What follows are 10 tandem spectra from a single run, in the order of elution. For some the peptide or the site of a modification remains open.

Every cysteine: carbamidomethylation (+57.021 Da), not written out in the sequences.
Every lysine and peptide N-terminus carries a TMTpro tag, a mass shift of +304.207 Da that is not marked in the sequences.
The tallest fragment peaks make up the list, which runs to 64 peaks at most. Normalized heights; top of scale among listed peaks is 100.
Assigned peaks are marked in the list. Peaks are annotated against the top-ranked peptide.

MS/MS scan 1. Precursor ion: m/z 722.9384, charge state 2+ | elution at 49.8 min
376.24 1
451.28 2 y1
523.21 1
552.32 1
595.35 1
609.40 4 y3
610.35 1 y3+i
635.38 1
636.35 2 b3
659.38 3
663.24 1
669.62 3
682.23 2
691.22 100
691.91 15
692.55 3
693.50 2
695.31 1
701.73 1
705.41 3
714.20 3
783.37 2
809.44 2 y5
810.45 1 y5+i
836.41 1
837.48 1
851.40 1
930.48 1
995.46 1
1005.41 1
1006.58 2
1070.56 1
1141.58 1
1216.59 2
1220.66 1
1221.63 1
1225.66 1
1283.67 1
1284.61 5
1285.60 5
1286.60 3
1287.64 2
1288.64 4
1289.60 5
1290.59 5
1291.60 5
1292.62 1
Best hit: AM[Oxidation]LSLGTK [85%] / something unlisted [15%]

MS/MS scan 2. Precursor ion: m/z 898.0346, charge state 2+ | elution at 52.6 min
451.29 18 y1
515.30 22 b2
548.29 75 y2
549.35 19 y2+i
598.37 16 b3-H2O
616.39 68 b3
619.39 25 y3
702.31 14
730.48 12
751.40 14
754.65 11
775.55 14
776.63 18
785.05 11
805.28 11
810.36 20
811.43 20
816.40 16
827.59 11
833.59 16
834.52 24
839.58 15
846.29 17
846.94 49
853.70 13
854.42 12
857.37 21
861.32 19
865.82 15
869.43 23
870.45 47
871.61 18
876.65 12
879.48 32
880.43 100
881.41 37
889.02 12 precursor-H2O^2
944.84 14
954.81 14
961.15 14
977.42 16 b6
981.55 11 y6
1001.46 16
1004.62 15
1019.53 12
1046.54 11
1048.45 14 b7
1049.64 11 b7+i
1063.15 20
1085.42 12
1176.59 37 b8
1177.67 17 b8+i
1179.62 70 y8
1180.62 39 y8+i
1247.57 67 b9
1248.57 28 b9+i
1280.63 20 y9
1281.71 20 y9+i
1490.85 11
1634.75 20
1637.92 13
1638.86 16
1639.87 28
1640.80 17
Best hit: PLTPTYAQAPK [99%]

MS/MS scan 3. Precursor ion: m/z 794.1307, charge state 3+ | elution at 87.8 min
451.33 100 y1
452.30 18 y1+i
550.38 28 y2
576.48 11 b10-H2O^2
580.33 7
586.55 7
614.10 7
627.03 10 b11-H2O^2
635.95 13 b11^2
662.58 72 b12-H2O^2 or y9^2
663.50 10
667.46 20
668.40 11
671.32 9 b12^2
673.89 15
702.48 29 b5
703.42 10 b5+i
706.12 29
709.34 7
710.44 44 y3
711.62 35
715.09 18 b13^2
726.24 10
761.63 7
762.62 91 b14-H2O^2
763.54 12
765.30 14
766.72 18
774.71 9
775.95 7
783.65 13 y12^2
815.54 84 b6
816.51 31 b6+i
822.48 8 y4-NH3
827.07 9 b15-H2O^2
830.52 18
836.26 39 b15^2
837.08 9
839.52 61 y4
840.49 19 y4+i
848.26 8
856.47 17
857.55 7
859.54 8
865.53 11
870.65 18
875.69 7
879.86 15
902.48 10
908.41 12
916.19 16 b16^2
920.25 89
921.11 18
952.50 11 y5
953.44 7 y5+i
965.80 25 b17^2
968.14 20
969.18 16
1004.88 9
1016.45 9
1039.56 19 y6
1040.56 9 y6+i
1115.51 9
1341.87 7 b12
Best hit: GGGLILPGSLTASLECVK [99%]

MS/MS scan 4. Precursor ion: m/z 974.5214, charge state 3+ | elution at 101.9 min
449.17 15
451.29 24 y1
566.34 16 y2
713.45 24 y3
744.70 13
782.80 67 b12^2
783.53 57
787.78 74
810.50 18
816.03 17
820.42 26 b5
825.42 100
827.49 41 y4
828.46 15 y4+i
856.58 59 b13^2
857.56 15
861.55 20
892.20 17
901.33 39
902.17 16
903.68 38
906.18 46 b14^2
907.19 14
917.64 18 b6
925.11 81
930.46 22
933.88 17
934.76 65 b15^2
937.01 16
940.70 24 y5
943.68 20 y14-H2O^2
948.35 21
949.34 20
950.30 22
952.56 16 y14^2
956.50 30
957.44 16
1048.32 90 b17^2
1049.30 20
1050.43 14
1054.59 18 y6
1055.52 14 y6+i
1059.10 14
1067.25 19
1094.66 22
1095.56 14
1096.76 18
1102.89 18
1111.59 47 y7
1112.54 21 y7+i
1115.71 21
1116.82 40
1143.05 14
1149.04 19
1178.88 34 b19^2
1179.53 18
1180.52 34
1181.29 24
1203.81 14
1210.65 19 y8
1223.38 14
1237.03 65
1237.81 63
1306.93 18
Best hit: VEGTEPTTAFNLFVGNLNFN[Deamidated]K [95%]

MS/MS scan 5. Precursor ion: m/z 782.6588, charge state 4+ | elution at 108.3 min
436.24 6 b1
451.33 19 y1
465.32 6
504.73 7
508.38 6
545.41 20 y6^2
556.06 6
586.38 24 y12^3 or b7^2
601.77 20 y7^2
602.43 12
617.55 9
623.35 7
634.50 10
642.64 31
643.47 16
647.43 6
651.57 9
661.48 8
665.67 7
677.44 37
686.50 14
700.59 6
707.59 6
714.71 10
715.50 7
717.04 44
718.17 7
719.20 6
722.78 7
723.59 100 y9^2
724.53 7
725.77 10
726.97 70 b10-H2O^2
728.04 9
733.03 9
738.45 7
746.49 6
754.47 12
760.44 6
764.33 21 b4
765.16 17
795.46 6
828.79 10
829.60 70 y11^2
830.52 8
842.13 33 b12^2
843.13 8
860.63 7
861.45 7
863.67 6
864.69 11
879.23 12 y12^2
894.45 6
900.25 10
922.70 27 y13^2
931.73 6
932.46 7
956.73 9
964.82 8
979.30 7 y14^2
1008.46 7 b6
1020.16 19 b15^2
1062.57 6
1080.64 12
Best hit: MPCAEDYLSVVLN[Deamidated]QLCVLHEK [85%] / MPCAEDYLSVVLNQ[Deamidated]LCVLHEK [10%]

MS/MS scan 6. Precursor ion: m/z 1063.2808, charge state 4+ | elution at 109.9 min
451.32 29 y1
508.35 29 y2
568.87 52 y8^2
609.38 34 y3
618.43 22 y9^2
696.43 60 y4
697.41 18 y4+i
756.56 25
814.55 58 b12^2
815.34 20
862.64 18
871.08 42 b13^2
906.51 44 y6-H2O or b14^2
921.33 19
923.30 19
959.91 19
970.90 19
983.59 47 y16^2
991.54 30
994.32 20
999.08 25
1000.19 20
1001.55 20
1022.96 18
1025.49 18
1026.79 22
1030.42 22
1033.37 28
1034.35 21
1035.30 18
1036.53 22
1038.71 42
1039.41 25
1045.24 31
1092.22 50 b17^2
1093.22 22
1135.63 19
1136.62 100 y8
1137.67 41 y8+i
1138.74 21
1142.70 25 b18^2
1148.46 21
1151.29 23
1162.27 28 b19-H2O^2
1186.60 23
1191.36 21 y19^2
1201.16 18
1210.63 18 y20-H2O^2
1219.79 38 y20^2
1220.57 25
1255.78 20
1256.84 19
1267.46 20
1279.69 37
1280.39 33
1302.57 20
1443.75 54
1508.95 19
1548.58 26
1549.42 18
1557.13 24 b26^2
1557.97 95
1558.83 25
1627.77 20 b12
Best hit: SMSMNDLVQSMVLAGQWTGSTENLEVPDDISTGK via the M+1 peak [85%] / something unlisted [15%]

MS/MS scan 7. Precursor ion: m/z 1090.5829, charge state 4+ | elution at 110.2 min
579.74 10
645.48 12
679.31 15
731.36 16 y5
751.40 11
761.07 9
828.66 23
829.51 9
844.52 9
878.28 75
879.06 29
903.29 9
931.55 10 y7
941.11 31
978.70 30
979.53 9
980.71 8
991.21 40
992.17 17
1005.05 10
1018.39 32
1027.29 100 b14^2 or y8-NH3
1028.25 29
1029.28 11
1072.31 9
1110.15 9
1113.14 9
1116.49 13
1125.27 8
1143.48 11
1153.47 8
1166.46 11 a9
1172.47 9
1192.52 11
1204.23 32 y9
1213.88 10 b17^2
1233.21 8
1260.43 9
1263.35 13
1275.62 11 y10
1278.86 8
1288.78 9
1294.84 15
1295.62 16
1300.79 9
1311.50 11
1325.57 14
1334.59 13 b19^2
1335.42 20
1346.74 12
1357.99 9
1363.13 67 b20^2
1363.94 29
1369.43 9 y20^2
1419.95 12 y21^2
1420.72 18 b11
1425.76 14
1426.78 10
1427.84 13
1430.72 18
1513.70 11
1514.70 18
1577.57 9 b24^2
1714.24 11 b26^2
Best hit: LSAGETETTLLVTKPLYELGQNDACLSLCWLPR via the M+2 peak [75%] / LSAGETETTLLVTKPLYELGQ[Deamidated]NDACLSLCWLPR via the M+1 peak [5%] / LSAGETETTLLVTKPLYELGQN[Deamidated]DACLSLCWLPR via the M+1 peak [5%]

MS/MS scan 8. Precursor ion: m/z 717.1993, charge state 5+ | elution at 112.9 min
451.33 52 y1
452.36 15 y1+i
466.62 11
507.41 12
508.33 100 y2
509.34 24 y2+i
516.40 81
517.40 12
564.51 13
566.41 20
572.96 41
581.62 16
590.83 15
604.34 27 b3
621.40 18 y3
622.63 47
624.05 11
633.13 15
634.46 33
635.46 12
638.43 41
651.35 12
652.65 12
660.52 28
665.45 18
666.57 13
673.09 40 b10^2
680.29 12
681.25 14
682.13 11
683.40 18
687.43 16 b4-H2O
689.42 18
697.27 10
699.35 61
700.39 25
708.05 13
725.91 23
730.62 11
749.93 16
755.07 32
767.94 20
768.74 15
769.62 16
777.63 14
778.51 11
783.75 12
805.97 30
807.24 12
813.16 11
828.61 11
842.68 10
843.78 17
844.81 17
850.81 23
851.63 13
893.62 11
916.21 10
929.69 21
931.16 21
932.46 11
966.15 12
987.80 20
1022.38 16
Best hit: VLSTLNVLVTPELLETGVECTASNDLGK via the M+1 peak [85%] / something unlisted [15%]

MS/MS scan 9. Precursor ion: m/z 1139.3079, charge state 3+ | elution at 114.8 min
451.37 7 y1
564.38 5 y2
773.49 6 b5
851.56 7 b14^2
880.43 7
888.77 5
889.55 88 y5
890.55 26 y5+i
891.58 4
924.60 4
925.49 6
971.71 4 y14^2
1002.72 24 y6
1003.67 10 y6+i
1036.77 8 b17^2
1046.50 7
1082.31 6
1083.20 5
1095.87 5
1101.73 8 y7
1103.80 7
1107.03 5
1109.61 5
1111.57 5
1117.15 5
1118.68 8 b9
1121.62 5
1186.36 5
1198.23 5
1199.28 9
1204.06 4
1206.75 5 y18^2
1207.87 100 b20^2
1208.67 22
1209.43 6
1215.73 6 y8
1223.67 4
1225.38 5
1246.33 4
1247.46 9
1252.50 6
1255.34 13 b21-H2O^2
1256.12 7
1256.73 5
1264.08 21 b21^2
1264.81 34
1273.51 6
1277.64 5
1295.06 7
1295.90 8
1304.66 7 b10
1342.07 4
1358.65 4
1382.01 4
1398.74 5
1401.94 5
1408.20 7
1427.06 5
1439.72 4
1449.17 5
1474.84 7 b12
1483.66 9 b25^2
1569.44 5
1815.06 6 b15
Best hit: ALGNIGSSNWGLNLLQEENVIPDILK [90%]

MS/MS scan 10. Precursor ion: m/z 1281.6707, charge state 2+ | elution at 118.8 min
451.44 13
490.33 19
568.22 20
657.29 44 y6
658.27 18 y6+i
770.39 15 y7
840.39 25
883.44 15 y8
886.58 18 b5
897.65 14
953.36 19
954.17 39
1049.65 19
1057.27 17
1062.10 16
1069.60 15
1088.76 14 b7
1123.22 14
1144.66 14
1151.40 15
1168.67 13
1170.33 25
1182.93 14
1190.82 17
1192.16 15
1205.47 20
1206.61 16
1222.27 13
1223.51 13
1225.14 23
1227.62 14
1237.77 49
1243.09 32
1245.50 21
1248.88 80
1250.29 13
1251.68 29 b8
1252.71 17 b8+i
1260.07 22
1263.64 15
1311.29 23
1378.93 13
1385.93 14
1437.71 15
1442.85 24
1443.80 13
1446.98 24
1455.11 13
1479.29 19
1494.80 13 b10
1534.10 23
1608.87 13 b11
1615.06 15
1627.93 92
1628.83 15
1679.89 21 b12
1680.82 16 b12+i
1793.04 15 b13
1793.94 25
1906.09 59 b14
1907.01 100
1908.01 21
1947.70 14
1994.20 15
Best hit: LLEILDSYDQNALISFFDAA [80%] / something unlisted [20%]

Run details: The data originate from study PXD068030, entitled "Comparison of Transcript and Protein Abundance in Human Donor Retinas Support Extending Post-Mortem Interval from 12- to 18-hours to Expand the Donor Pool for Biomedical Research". Organism: Homo sapiens. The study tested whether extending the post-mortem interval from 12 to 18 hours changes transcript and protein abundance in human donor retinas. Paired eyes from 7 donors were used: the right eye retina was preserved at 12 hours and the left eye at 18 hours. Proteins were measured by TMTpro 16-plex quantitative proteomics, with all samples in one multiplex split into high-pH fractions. The sample: material: retina (macular punch inferior to fovea); mixed in multiplex: post-mortem interval 12 h and 18 h, 7 donors; fraction: high pH fraction 32% acetonitrile. The peptides come from proteins digested with trypsin. Instrument: Orbitrap Eclipse, CID. Low-resolution MS/MS; allow 0.5 m/z on fragment masses.